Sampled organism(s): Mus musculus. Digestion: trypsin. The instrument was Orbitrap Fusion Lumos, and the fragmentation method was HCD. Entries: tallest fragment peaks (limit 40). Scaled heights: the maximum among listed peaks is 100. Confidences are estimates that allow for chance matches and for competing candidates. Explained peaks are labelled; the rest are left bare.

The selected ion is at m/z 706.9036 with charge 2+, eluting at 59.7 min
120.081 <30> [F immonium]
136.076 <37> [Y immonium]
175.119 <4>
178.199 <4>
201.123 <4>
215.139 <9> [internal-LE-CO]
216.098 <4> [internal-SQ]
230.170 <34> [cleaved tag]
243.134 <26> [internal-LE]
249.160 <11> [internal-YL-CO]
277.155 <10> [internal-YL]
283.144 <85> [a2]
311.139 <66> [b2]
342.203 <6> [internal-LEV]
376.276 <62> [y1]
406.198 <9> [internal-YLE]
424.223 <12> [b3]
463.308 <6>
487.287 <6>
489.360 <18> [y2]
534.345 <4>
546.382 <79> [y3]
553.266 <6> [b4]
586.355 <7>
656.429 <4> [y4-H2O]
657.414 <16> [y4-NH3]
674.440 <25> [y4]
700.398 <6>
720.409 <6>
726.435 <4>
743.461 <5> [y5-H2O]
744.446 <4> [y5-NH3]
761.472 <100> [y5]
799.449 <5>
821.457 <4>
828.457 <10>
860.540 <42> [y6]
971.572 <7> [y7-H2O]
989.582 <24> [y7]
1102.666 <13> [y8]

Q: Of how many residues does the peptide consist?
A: The peptide is 10 residues long.

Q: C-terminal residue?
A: That is lysine (K).

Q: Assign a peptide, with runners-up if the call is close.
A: FYLEVSQGLK[TMT6plex]
Chance of being right: 99%

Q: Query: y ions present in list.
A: y1, y2, y3, y4, y5, y6, y7 and y8.

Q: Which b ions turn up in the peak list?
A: b2, b3 and b4.

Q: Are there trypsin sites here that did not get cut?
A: Zero missed sites.